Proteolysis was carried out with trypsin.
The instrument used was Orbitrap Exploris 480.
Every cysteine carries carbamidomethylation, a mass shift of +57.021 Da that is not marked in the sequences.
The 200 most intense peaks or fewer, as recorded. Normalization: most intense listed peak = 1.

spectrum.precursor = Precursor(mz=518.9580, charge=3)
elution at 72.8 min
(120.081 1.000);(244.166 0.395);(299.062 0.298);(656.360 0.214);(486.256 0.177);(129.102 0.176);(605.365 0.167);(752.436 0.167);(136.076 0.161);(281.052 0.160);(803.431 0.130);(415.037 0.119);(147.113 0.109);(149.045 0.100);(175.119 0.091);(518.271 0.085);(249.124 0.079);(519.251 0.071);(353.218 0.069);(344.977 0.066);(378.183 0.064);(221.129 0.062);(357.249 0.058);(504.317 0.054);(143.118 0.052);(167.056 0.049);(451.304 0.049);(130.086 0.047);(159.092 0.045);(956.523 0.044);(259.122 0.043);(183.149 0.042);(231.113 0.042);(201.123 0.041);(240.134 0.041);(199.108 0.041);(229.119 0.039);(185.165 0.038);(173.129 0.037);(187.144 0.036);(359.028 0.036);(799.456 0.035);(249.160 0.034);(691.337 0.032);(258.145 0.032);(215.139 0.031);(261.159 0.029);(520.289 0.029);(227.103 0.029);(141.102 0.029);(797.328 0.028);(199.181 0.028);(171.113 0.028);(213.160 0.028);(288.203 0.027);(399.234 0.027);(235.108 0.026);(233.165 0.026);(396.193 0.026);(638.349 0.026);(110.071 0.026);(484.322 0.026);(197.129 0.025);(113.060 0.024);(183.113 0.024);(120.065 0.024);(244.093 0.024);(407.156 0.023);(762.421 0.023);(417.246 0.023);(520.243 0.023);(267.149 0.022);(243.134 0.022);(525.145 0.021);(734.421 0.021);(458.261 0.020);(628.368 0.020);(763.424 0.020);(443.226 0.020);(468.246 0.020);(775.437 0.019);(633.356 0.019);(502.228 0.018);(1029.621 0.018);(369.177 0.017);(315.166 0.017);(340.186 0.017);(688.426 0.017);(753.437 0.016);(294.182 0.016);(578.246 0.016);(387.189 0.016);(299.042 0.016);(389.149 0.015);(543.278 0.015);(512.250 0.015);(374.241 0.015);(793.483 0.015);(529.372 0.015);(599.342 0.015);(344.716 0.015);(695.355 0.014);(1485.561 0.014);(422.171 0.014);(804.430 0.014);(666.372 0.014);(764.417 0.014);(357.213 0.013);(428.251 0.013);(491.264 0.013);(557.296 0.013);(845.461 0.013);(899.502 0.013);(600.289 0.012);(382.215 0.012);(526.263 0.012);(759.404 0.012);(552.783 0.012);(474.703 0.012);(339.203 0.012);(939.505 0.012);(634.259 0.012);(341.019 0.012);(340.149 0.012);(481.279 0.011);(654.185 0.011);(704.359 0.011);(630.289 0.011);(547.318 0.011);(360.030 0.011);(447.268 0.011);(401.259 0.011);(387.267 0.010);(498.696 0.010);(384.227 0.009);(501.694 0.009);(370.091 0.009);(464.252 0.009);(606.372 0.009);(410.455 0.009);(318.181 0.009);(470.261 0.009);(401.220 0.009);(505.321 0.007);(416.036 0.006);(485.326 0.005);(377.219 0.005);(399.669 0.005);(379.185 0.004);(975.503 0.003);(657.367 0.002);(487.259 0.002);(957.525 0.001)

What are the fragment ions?
mz,ion
120.081,Imm-F
129.102,y1-H2O
130.086,y1-NH3
143.118,int LG-CO
147.113,y1
171.113,int LG
185.165,int VL-CO
201.123,int EV-CO
213.160,int VL
221.129,int FT-CO
229.119,int EV
231.113,int FT-H2O
233.165,int FL-CO
240.134,b2-H2O
244.166,y2
249.124,int FT
258.145,b2
261.159,int FL
294.182,y5-H2O++
318.181,int LGF
357.249,y3
369.177,b3-H2O
378.183,int FFT-H2O
379.185,int FFT-H2O 13C
387.189,b3
396.193,int FFT
458.261,a4
468.246,b4-H2O
486.256,b4
487.259,b4 13C
504.317,y4
505.321,y4 13C
599.342,b5
605.365,y5
606.372,y5 13C
628.368,a6
638.349,b6-H2O
656.360,b6
657.367,b6 13C
734.421,y6-H2O
752.436,y6
753.437,y6 13C
775.437,a7
803.431,b7
804.430,b7 13C
899.502,y7
939.505,y8-NH3
956.523,y8
957.525,y8 13C

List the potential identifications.
KEEVLGFFTFLPK
Chance of being right: 99%
Next best: -

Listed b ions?
b2, b3, b4, b5, b6 and b7.